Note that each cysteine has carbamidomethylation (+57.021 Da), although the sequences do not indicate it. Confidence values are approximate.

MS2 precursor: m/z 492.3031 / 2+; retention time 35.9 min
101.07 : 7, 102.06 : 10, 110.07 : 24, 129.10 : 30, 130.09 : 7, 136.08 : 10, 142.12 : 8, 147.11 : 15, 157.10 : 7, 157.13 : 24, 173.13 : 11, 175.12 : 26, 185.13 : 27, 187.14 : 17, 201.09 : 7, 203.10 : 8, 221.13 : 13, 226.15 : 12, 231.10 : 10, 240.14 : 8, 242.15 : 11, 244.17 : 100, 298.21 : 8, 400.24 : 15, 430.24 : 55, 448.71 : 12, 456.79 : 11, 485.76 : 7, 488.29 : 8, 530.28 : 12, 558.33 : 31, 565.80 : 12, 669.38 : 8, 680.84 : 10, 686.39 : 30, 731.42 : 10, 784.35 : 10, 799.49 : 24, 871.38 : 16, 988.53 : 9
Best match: ALLQKPSAR, secure
Modifications: none | Calculated mass: 982.5924 Da | Mass error: -0.7 ppm | Intensity explained: 35% | Measured neutral mass: 982.592 Da | Order not shown by the fragments: P6-A8
Assigned peaks: {"y4": 430.24, "y5": 558.33, "y6": 686.39, "b2": 185.13, "y1": 175.12, "a2": 157.13, "y7²⁺": 400.24, "y8²⁺": 456.79, "b3": 298.21, "Q immonium": 101.07}

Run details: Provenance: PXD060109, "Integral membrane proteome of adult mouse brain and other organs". In terms of species, the sample is from Mus musculus. Sample conditions: genotype: wild type; material: forebrain; extract: integral membrane fraction (carbonate-extracted); time: adult. Digestion of the proteins employed trypsin.